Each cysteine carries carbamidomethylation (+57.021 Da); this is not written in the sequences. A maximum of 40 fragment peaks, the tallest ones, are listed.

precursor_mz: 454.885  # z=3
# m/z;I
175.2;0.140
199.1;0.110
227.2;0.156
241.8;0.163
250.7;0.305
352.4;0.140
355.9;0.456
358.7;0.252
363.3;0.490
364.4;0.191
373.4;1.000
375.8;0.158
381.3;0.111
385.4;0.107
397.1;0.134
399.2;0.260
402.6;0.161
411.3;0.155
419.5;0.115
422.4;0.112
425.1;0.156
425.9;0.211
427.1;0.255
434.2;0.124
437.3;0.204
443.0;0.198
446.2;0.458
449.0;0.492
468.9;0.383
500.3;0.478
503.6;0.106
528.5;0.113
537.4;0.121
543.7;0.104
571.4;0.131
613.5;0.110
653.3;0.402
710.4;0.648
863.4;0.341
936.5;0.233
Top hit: SSDHPEPLHTSR, 0.99
Modifications: none
Calculated mass: 1361.6324 Da
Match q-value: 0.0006
Protein match: Receptor-type tyrosine-protein phosphatase N2 (PTPRN2, A0ABM5GMW9)
Position in protein: 731-742
Taxon: Pogona vitticeps
Residues the ladder does not order: S2-D3, P5-E6, T10-S11
Matched peaks:
175.2  y1
363.3  y3
500.3  y4
250.7  y4²⁺
613.5  y5
710.4  y6
355.9  y6²⁺
936.5  y8
468.9  y8²⁺
537.4  y9²⁺
358.7  y9³⁺
425.9  y11³⁺
427.1  b4
653.3  b6
375.8  b7²⁺
863.4  b8
411.3  y7-H2O²⁺
399.2  a4
397.1  y10³⁺ or b11³⁺
449.0  prec-H2O³⁺

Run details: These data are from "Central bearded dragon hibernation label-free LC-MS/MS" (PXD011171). Species: Pogona vitticeps. Proteins were digested with trypsin. Data were collected on Orbitrap Fusion Lumos. Fragment m/z values are accurate only to about 0.5.